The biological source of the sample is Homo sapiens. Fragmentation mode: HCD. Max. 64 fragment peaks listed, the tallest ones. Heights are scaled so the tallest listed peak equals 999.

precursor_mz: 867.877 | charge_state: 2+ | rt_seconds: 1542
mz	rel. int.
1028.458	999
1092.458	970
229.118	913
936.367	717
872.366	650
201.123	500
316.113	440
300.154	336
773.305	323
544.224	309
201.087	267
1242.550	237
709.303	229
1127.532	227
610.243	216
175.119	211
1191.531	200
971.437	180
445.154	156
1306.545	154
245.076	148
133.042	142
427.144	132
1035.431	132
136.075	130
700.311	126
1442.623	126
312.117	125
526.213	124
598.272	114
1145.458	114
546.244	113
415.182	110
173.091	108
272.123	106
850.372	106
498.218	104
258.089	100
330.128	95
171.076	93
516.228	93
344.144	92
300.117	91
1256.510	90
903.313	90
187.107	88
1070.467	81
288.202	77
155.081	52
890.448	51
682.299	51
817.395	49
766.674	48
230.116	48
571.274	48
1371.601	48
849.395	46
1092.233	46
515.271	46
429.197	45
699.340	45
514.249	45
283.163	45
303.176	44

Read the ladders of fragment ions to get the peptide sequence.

Taking the precursor at m/z 867.877 with its charge of 2+, we get a neutral mass of 1733.739 Da.

Take water plus a proton (19.018) as the start and read the y series from the C-terminus:
y1 175.119: +156.101 = R
y2 303.176: +128.057 = Q
y4 610.243: +307.067 = tentatively C(+57.02) + M(+15.99), order unknown
y5 773.305: +163.062 = Y
y6 936.367: +163.062 = Y
y7 1035.431: +99.064 = V
y8 1092.458: +57.027 = G
y9 1191.531: +99.073 = V
y10 1306.545: +115.014 = D
Step from the last y ion to MH+: 428.20 = an unassigned stretch

The b series goes from the N-terminus, and its starting value is a proton (1.007):
b2 229.118: +228.111 = tentatively D + L/I, or E + V, or M + P, order unknown
b3 300.154: +71.036 = A
b4 429.197: +129.043 = E
b5 544.224: +115.027 = D
b ion 700.311: +156.087 = tentatively R, or G + V, order unknown

From these steps alone: <gap 228.111>AEDVGVYY<gap 307.067>QR.

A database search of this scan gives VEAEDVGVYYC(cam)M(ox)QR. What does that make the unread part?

228.111 = VE (calculated 228.111)
307.067 = C(cam)M(ox) (calculated 307.066)
The whole peptide comes to 1733.739 Da, against 1733.739 measured.

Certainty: very high, 99%
Marked peaks:
175.119  y1
303.176  y2
610.243  y4
773.305  y5
936.367  y6
1035.431  y7
1092.458  y8
1191.531  y9
1306.545  y10
229.118  b2
300.154  b3
429.197  b4
544.224  b5
700.311  b7
546.244  y4-64
872.366  y6-64
971.437  y7-64
1028.458  y8-64
1127.532  y9-64
1242.550  y10-64
1371.601  y11-64
709.303  y11-18^2
526.213  b5-18
682.299  b7-18
201.123  a2
516.228  a5
173.091  int. EA-28
201.087  int. EA
245.076  int. ED
272.123  int. DVG
312.117  int. EAE-18
316.113  int. AED
330.128  int. EAE
344.144  int. EDV
415.182  int. AEDV
445.154  int. EAED
133.042  imm C(cam)
136.075  imm Y